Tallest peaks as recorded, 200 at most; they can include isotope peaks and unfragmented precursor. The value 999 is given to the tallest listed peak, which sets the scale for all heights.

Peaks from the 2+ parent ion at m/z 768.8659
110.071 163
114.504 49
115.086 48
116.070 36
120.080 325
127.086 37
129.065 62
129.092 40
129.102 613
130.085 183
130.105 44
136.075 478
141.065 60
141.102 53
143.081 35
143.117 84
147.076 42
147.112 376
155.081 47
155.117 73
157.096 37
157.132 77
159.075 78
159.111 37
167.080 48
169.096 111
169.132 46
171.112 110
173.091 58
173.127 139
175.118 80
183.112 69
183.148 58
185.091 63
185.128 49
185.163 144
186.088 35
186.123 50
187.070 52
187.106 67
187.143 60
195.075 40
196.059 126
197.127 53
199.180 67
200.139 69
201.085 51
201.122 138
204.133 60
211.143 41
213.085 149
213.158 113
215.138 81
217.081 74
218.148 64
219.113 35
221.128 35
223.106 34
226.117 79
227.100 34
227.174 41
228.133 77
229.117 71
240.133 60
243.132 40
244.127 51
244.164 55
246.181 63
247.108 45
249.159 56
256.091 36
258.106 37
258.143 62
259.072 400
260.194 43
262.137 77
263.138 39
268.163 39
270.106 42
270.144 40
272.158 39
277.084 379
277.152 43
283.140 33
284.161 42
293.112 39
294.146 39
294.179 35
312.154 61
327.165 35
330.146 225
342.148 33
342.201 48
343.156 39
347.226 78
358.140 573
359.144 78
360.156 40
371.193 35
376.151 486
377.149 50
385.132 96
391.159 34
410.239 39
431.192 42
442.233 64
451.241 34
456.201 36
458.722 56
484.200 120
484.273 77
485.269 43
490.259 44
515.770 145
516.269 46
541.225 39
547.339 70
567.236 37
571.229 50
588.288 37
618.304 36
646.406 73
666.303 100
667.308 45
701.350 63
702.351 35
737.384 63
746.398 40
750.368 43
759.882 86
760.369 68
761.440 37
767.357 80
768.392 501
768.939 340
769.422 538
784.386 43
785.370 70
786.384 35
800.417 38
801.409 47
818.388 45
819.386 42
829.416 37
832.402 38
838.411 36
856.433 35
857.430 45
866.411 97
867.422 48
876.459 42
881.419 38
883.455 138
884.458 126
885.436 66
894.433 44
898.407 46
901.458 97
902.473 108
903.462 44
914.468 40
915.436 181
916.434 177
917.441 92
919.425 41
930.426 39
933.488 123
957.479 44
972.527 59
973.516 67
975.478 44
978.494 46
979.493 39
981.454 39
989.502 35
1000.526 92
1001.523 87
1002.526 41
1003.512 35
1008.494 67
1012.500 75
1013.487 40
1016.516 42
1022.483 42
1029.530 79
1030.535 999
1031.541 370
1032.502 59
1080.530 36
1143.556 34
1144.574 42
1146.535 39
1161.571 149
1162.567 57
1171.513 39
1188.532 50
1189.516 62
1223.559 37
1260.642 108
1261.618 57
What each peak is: y1-H2O+ 129.102, y1-NH3+ 130.085, y1-H2O+ 13C 130.105, y1+ 147.112, b2-CH4SO+ 213.085, y2+ 246.181, b2-H2O+ 259.072, internal-PGD 270.106, b2+ 277.084, b3-CH4SO+ 312.154, y3+ 347.226, b3-H2O+ 358.140, b3-H2O+ 13C 359.144, b3+ 376.151, internal-PGDN[Deamidated] 385.132, internal-PGDN[Deamidated]V 484.200, y10++ 515.770, y10++ 13C 516.269, y5+ 547.339, internal-PGDN[Deamidated]VS 571.229, y6+ 646.406, y7+ 761.440, y8+ 876.459, y9+ 933.488, y10+ 1030.535, y10+ 13C 1031.541, y11-H2O+ 1143.556, y11+ 1161.571, y11+ 13C 1162.567, y12+ 1260.642
First choice: EM[Oxidation]VMPGDN[Deamidated]VSITVK
Confidence: 95%
Elemental formula: C64H109N15O24S2; Calculated monoisotopic mass: 1535.7211 Da; Precursor mass error: -2.5 ppm; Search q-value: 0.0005; Observed mass: 1535.717 Da; Order taken from the database: E1-M2, S10-I11

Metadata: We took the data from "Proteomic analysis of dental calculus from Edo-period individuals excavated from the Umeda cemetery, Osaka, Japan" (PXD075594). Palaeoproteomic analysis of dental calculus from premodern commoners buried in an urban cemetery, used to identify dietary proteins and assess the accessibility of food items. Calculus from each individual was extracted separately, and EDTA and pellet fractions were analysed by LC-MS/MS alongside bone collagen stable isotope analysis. Sample conditions: organism: Homo sapiens; material: dental calculus (archaeological). The protein sample was treated with trypsin for digestion. Run on Q Exactive Plus, fragmented with HCD.